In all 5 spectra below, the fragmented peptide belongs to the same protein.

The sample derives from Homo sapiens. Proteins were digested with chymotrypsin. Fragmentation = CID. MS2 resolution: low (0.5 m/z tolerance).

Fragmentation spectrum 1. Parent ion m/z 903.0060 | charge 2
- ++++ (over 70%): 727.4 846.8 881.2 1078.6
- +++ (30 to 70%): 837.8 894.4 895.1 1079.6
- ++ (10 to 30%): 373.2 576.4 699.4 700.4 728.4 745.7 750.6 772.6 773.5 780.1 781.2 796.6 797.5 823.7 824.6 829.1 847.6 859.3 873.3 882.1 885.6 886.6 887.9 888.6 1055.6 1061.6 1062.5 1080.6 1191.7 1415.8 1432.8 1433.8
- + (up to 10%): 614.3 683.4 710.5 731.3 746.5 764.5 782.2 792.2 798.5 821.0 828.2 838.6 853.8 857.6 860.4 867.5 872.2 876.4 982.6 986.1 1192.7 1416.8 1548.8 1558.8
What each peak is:
797.5	y7
1078.6	y10 +PPS
1191.7	y11 +L
1432.8	y13 +QL
373.2	b3 +TRD
614.3	b5 +QL
727.4	b6 +L
824.6	b7 +P
745.7	b13²⁺
837.8	b15²⁺ +IA
683.4	y6-NH3
867.5	y8-NH3
1061.6	y10-NH3
1415.8	y13-NH3
710.5	b6-NH3
699.4	a6
796.6	a7
894.4	parent-H2O²⁺
728.4	b6+i
1062.5	y10-NH3+i
1079.6	y10+i
1192.7	y11+i
1416.8	y13-NH3+i
1433.8	y13+i
Rank 1: TRDQLLPPSPNNRIAL
Match probability: 0.99
Close rivals: none

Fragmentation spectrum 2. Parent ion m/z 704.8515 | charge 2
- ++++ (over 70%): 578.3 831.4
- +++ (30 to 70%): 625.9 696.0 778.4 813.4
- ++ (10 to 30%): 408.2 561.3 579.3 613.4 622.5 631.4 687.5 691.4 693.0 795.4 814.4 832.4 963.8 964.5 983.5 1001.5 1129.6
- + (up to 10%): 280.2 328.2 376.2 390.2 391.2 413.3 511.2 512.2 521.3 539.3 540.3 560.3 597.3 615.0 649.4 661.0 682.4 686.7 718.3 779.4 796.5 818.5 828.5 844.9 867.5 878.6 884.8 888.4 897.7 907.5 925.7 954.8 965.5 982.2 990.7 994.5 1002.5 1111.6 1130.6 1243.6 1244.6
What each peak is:
280.2	y2 +NF
408.2	y3 +Q
521.3	y4 +L
578.3	y5 +G
691.4	y6 +I
778.4	y7 +S
907.5	y8 +E
994.5	y9 +S
328.2	b3 +VLD
631.4	b6 +SSE
718.3	b7 +S
831.4	b8 +I
888.4	b9 +G
1001.5	b10 +L
1129.6	b11 +Q
1243.6	b12 +N
390.2	y3-H2O
560.3	y5-H2O
561.3	y5-NH3
613.4	b6-H2O
813.4	b8-H2O
983.5	b10-H2O
1111.6	b11-H2O
696.0	parent-H2O²⁺
579.3	y5+i
779.4	y7+i
814.4	b8-H2O+i
832.4	b8+i
1002.5	b10+i
1130.6	b11+i
Rank 1: VLDSSESIGLQNF
Match probability: 0.99
Close rivals: none

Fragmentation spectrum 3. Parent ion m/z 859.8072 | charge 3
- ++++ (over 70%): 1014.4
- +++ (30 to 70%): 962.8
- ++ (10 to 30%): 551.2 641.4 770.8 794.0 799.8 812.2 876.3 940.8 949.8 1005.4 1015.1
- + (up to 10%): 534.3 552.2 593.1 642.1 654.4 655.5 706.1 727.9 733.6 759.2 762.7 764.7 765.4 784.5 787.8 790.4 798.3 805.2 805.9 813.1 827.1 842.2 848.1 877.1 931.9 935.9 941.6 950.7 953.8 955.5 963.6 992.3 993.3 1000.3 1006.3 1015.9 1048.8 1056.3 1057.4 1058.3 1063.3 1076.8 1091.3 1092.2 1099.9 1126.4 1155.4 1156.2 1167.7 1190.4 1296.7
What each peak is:
551.2	y5
955.5	y8 +KFE
1167.7	y10 +LV
1296.7	y11 +E
784.5	y13²⁺ +RD
962.8	y16²⁺ +RLS
1076.8	y18²⁺ +ID
654.4	b6
641.4	b11²⁺
706.1	b12²⁺ +E
812.2	b14²⁺ +LV
876.3	b15²⁺ +K
949.8	b16²⁺ +F
1014.4	b17²⁺ +E
1091.3	b19²⁺ +PG
1155.4	b20²⁺ +Q
770.8	b20³⁺
799.8	b21³⁺ +S
940.8	b16-H2O²⁺
1005.4	b17-H2O²⁺
552.2	y5+i
655.5	b6+i
Rank 1: VVKVIDRLSRDELVKFEPGQSY
Match probability: 0.99
Close rivals: none

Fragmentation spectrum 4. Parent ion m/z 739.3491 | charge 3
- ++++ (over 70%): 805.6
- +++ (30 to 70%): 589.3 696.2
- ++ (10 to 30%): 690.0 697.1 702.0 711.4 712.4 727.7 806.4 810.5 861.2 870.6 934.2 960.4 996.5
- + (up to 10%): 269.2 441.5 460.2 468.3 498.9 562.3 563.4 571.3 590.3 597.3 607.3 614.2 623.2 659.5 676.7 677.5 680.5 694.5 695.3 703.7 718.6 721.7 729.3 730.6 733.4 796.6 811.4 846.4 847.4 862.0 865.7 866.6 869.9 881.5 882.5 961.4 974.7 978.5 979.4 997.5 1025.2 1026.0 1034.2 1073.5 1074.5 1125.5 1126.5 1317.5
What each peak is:
269.2	y2 +HL
468.3	y4 +AK
597.3	y5 +E
711.4	y6 +N
810.5	y7 +V
881.5	y8 +A
441.5	y8²⁺
996.5	y9 +D
1125.5	y10 +E
563.4	y10²⁺
805.6	y15²⁺
869.9	y16²⁺ +E
934.2	y17²⁺ +K
607.3	b5
974.7	b18²⁺
861.2	y16-H2O²⁺
460.2	b4-H2O
589.3	b5-H2O
846.4	b7-H2O
960.4	b9-H2O
1073.5	b10-H2O
1317.5	b12-H2O
590.3	b5-H2O+i
712.4	y6+i
811.4	y7+i
882.5	y8+i
997.5	y9+i
1126.5	y10+i
Rank 1: EGYKEPC[Carbamidomethyl]GGLEDAVNEAKHL
Match probability: 0.99
Close rivals: none

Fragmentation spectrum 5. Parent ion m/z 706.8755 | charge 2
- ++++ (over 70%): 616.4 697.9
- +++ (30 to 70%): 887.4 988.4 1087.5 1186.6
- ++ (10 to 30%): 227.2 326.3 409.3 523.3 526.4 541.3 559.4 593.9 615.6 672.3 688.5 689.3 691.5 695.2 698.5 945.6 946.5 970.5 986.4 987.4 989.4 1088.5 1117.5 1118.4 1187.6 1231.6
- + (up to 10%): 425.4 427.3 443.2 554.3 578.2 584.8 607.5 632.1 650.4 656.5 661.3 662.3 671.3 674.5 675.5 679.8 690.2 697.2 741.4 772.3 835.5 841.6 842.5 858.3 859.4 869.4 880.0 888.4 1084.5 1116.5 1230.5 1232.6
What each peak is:
578.2	y5
772.3	y7 +GH
887.4	y8 +D
988.4	y9 +T
1087.5	y10 +V
1186.6	y11 +V
593.9	y11²⁺
650.4	y12²⁺ +I
227.2	b2 +LI
326.3	b3 +V
425.4	b4 +V
526.4	b5 +T
835.5	b8 +DGH
523.3	b10²⁺ +PL
1231.6	b12 +EG
616.4	b12²⁺
697.2	y6-H2O
869.4	y8-H2O
697.9	parent-H2O²⁺
888.4	y8+i
989.4	y9+i
1088.5	y10+i
1187.6	y11+i
1232.6	b12+i
Rank 1: LIVVTDGHPLEGY
Match probability: 0.99
Close rivals: none

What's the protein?
Collagen alpha-1(VI) chain (COL6A1, P12109).

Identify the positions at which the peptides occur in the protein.
LIVVTDGHPLEGY (153-165), EGYKEPCGGLEDAVNEAKHL (163-182), VLDSSESIGLQNF (619-631), VVKVIDRLSRDELVKFEPGQSY (638-659), TRDQLLPPSPNNRIAL (710-725).

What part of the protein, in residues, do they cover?
81/1028 residues (8%).